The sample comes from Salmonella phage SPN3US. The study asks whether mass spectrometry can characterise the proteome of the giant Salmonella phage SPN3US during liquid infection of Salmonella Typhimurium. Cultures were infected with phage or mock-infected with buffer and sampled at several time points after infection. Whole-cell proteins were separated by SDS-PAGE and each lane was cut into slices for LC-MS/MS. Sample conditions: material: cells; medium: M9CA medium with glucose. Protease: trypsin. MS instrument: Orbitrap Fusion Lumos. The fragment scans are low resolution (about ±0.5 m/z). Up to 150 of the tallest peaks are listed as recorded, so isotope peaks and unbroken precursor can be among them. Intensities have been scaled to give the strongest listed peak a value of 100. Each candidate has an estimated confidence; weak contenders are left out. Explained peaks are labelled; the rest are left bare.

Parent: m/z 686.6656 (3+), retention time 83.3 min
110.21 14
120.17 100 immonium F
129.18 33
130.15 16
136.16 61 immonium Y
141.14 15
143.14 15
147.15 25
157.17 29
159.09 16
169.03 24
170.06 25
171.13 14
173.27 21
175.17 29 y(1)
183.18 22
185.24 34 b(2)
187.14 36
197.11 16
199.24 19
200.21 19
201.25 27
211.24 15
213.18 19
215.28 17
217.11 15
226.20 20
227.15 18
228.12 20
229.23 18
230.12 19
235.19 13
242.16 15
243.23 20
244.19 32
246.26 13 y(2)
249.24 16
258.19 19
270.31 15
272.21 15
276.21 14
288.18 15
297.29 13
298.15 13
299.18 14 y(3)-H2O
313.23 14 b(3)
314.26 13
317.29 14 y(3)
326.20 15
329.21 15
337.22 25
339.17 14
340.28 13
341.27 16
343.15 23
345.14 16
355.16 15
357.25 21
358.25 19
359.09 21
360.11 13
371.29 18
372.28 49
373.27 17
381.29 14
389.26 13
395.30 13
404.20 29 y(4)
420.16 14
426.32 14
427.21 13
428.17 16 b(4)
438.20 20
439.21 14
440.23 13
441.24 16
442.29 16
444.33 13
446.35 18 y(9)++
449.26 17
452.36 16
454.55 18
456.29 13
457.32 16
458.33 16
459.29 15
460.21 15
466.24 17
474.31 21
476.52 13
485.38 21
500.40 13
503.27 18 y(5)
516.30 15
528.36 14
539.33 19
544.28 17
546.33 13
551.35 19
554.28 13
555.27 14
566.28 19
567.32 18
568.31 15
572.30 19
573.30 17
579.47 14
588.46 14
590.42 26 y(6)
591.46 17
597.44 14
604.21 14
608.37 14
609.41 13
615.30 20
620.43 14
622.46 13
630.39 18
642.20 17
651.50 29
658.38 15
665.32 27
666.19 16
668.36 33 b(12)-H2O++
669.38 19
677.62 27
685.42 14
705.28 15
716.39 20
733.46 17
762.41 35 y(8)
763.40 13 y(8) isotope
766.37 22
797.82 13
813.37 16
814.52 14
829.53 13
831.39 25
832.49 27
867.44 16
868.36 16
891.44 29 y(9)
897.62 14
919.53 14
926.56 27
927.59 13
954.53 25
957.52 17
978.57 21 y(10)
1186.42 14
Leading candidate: ALQDYLTQFSEGDSVSAAR (99%)
Modified residues: none; Elemental formula: C88H136N24O33; Monoisotopic mass: 2056.9702 Da; Mass error: +2.3 ppm; Intensity explained: 18%; Backbone bonds with an ion: 12 of 18; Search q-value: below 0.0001; Neutral mass: 2056.975 Da; Stretches of unproven order: A1-L2, Y5-F9, G12-D13